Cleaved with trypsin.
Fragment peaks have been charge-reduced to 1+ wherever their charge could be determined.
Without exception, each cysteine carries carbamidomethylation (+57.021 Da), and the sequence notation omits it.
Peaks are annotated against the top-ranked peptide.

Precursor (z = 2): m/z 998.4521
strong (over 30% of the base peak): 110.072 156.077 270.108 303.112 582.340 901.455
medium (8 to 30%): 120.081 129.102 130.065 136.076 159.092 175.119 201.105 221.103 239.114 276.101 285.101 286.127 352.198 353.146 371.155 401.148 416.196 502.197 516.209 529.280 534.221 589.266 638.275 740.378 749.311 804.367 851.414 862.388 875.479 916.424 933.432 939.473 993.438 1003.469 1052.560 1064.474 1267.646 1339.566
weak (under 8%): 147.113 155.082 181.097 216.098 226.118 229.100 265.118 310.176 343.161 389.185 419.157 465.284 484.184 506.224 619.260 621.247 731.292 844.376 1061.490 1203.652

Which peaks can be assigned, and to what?
H immonium at 110.072, Y immonium at 136.076, y1 at 156.077, a2 at 201.105, b2 at 229.100, y2-CH4SO at 239.114, int(PGD) at 270.108, y2-H2O at 285.101, y2 at 303.112, y3-CH4SO at 352.198, int(PGDT) at 371.155, int(M[+15.9949]QI) at 389.185, b4 at 401.148, y3 at 416.196, y4-CH4SO at 465.284, b5-H2O at 484.184, b5 at 502.197, y4 at 529.280, int(PGDTY) at 534.221, int(PGDTYS) at 621.247, y6-CH4SO at 740.378, y6 at 804.367, y8-CH4SO at 939.473, b9 at 993.438, y8 at 1003.469, y9-CH4SO at 1052.560, b10 at 1064.474, y11-CH4SO at 1267.646, b12 at 1339.566

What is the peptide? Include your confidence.
MPGDTYSQLAQM[+15.9949]QILM[+15.9949]H (99%)

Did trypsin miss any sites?
No.

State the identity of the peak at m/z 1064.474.
m/z 1064.474 represents b10, namely the first 10 residues (MPGDTYSQLA), charge 1+.

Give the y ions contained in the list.
y1, y2, y3, y4, y6 and y8.

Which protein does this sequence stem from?
Nuclear pore protein (SFRICE_000322, A0A2H1VJB7, Spodoptera frugiperda), residues 805 to 821; number of other genes with the same peptide: 1.